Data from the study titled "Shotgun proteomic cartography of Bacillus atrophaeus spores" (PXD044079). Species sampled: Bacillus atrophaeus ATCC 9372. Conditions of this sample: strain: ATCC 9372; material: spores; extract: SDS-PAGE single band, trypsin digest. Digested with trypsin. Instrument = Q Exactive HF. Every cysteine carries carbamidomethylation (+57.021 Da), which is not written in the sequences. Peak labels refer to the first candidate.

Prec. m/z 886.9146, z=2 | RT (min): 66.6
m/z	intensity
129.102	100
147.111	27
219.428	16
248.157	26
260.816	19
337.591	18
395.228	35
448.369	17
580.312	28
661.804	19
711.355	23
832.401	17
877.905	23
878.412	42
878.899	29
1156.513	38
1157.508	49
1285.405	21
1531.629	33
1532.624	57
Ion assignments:
147.111 → y1+
248.157 → y2+
395.228 → y3+
580.312 → y5+
711.355 → y6+
1156.513 → y10+
1531.629 → y13+
832.401 → b7+
129.102 → y1-H2O+
877.905 → precursor-H2O++
878.412 → precursor-NH3++
1157.508 → y10+ 13C
1532.624 → y13+ 13C
Best candidate: KIDEMTNETMGQFTK [99%]
Calculated monoisotopic mass: 1771.8121 Da
Precursor mass error: +1.5 ppm
Protein match: Nucleoid-associated protein BATR1942_18710 (BATR1942_18710, A0ABM5M394)
Location: 85-99
Taxon: Bacillus atrophaeus
Neutral mass: 1771.815 Da
Residues whose order the peaks leave open: K1-I2, D3-M5, T6-N7, E8-T9, G11-Q12